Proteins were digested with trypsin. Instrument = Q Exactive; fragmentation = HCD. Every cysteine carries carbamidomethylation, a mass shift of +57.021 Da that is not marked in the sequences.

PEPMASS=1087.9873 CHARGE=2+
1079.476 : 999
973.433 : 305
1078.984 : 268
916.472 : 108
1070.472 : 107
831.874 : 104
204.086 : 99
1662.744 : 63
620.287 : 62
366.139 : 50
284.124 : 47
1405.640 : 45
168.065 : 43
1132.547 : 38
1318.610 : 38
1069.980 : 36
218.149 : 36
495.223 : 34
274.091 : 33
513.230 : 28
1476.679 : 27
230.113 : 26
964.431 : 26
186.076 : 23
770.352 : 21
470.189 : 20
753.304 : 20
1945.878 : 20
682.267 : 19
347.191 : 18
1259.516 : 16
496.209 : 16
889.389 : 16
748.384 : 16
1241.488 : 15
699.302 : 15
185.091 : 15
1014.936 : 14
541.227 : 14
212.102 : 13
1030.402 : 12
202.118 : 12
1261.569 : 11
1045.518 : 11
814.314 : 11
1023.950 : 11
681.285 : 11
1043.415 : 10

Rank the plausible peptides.
QTPADGEASGESEPAKGSEEAK [firm]

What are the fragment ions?
- 202.118: a2
- 212.102: b2-H2O
- 218.149: y2
- 230.113: b2
- 284.124: internal PAD
- 347.191: y3
- 470.189: internal PADGE
- 495.223: b5-H2O
- 513.230: b5
- 541.227: internal PADGEA
- 620.287: y6
- 681.285: b7-H2O
- 682.267: b7-NH3
- 748.384: y7
- 753.304: b8-NH3
- 831.874: y17(2+)
- 889.389: y18(2+)
- 916.472: y9
- 964.431: y20-H2O(2+)
- 973.433: y20(2+)
- 1014.936: b21(2+)
- 1023.950: y21(2+)
- 1045.518: y10
- 1078.984: parent-H2O(2+)
- 1079.476: parent-NH3(2+)
- 1132.547: y11
- 1241.488: b13-H2O
- 1318.610: y13
- 1405.640: y14
- 1476.679: y15
- 1662.744: y17

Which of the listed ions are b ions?
b2, b5 and b21.

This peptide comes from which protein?
Solute carrier family 12 member 2 (SLC12A2, P55011), residues 115 to 136.